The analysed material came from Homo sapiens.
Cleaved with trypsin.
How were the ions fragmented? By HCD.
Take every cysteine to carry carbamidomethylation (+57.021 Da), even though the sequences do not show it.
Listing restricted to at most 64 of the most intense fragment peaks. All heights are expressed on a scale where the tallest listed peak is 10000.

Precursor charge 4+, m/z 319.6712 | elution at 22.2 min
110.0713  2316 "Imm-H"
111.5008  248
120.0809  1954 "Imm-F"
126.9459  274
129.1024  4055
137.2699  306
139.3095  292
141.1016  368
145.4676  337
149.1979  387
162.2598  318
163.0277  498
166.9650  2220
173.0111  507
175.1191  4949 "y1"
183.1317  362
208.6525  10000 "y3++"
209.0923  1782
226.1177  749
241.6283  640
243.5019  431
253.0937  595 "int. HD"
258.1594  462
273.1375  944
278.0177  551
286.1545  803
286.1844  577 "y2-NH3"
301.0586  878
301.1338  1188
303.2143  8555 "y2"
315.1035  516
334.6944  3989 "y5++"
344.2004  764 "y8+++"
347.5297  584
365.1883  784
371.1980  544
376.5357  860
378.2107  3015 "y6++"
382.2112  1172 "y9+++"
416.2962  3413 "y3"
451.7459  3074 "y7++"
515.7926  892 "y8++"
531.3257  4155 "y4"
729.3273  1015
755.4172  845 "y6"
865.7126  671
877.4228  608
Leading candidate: MNKFSHDLKR, confident, 99%
Error: +0.2 ppm
Backbone bonds with an ion: 9 of 9
Precursor neutral mass: 1274.656 Da
Residues the ladder does not order: none